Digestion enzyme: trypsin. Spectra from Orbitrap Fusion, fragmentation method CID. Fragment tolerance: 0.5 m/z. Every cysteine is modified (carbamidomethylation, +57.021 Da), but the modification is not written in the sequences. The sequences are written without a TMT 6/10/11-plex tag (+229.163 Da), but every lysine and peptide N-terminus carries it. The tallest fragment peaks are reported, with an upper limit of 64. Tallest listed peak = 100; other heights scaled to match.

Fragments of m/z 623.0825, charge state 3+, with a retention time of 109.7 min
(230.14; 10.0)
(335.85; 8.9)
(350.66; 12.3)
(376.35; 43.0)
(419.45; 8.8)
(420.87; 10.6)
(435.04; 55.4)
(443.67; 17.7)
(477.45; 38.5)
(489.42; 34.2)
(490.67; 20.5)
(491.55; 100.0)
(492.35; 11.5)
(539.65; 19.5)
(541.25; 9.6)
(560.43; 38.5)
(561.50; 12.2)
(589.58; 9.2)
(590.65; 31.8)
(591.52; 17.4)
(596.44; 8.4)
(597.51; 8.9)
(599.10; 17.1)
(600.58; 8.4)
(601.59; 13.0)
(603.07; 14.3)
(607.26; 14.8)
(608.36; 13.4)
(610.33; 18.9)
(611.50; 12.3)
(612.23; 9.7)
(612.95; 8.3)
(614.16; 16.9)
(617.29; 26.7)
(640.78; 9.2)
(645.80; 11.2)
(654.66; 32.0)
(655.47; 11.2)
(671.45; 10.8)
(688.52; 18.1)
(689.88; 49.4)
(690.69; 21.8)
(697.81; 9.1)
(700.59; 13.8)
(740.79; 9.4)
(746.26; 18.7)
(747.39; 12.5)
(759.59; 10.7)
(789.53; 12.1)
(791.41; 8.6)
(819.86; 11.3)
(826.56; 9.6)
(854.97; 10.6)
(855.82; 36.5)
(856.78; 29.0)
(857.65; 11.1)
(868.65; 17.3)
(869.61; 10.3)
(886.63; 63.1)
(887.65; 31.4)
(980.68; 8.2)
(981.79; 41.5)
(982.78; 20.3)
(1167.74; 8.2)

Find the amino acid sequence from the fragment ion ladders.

The precursor has m/z 623.0825 and charge 3+, which gives a neutral mass of 1866.226 Da.

With water plus a proton (19.018) as the starting point, the y ladder from the C-terminus reads:
y1 376.35: +357.33 = K(+229.16)
y2 489.42: +113.07 = L/I
y3 560.43: +71.01 = A
y4 688.52: +128.09 = Q
y5 789.53: +101.01 = T
y6 886.63: +97.10 = P
y(n) 1167.74: +281.11 = a gap (residues unknown)
Delta (MH+ - last y): 699.49 = perhaps K(+229.16) + L/I, after taking off the terminal +229.16 (order unknown)

Starting from a proton (1.007), the b series reads from the N-terminus:
b2 700.59: +699.58 = perhaps K(+229.16) + L/I, after taking off the terminal +229.16 (order unknown)
b4 868.65: +168.06 = perhaps A + P (order unknown)
b5 981.79: +113.14 = L/I

From these steps alone: (699.58 Da)(168.06 Da)LPTQALK. Each L may be isoleucine.

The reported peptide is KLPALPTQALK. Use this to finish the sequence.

(tmt)-K(tmt)L weighs 699.505, for the gap of 699.58.
PA weighs 168.090, for the gap of 168.06.
The peptide's calculated mass is 1866.227 Da.

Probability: 99%
Labelled peaks: y1 (376.35), b4 2+ (435.04), y2 (489.42), b5 2+ (491.55), y3 (560.43), y3 iso1 (561.50), b7 2+ (590.65), prec-H2O 3+ (617.29), b8 2+ (654.66), y4-NH3 (671.45), y4 (688.52), b9 2+ (689.88), b2 (700.59), y5 (789.53), b4 (868.65), b4 iso1 (869.61), y6 (886.63), y6 iso1 (887.65), b5 (981.79), b5 iso1 (982.78), y9 (1167.74)